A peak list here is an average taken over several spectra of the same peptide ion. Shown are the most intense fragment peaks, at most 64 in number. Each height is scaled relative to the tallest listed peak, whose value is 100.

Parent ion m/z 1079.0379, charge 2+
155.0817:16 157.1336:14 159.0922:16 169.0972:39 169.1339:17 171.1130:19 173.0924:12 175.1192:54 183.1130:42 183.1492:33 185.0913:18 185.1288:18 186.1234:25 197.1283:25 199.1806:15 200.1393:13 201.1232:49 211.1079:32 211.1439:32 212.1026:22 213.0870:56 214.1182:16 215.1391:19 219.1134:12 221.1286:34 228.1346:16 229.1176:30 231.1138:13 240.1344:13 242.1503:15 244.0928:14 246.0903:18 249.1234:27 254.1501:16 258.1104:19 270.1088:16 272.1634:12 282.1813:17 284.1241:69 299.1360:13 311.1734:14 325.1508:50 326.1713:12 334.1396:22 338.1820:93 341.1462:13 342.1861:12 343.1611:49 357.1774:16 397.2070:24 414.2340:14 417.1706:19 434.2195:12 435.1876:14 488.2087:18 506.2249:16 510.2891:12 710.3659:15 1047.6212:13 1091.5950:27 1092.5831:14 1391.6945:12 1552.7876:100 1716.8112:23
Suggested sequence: TFADAVPNSYPLMILADYR
Chance of being right: 90%
Other possibilities: none in contention
Modified residues: none
Chemical formula: C99H149N23O29S
Cleavages seen: 7 of 18
Residues the ladder does not order: T1-F2, A3-D4, P7-Y10, P11-D17
Explained peaks:
175.1192 y1
221.1286 a2
231.1138 b2-H2O
249.1234 b2
258.1104 ADA internal
299.1360 PNS internal
311.1734 VPN internal
334.1396 FAD internal
338.1820 y2
342.1861 PLM internal
357.1774 ADAV internal
435.1876 b4
506.2249 b5
1091.5950 y9
1092.5831 y9 M+1
1552.7876 y13

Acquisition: The sample material stems from Escherichia coli. Fragmented by HCD.